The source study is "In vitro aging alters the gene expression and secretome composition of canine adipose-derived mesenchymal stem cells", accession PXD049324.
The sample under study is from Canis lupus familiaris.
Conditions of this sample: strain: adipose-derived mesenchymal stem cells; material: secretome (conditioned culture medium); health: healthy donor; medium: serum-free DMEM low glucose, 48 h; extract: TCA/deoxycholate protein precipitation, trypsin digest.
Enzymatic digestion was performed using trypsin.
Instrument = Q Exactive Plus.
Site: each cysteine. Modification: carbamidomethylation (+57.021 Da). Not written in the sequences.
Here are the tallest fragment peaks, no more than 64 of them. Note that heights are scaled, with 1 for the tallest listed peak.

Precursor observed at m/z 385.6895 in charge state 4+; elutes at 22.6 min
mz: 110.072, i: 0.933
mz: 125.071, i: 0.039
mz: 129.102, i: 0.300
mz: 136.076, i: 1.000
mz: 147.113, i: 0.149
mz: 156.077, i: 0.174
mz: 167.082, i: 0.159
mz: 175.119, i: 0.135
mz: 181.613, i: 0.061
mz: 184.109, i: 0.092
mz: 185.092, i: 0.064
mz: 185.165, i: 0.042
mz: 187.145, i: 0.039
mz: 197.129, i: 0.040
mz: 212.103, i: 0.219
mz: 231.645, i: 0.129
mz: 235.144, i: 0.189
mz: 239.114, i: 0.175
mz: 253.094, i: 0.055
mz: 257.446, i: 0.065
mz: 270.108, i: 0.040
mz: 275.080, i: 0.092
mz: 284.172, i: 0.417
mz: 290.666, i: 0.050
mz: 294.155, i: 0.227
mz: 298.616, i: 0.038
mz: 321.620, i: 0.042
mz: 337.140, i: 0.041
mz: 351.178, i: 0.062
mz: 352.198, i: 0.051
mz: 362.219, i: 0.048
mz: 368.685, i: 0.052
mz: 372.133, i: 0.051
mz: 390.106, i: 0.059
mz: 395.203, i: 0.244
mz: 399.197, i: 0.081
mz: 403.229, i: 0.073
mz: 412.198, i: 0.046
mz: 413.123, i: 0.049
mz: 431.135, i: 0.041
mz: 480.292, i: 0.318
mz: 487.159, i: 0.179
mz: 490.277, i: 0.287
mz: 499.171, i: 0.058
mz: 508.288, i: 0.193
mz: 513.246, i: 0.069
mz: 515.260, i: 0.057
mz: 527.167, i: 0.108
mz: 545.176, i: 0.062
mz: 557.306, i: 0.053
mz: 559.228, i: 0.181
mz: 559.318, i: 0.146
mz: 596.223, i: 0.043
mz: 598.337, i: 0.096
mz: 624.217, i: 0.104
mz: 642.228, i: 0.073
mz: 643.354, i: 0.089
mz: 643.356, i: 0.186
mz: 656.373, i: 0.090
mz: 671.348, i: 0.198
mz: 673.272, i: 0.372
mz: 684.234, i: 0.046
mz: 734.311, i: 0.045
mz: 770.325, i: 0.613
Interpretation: GVHTLYVPNCDHK
How sure: near certain
Molecular formula: C67H102N20O20S; Theoretical neutral mass: 1538.7300 Da; Precursor mass error: -0.7 ppm; Cleavages seen: 10 of 12; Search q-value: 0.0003; Neutral mass: 1538.729 Da
Assigned peaks:
  110.072 immonium H
  129.102 a2
  136.076 immonium Y
  147.113 y1
  184.109 internal-PN-CO
  197.129 internal-VP
  212.103 internal-PN
  239.114 internal-HT
  253.094 internal-DH
  257.446 y6+++
  275.080 internal-NC
  284.172 y2
  294.155 b3
  337.140 y5++
  352.198 internal-HTL
  372.133 internal-PNC
  390.106 internal-NCD
  395.203 b4
  399.197 y3
  413.123 internal-CDH
  480.292 a5
  487.159 internal-PNCD
  490.277 b5-H2O
  508.288 b5
  515.260 internal-HTLY
  527.167 internal-NCDH
  559.228 y4
  624.217 internal-PNCDH
  643.356 a6
  671.348 b6
  673.272 y5
  770.325 y6
Probable co-eluting peptide: DPGVLDR [z=2] - y1 175.119, b3 270.108, y3 403.229, y5 559.318, y6 656.373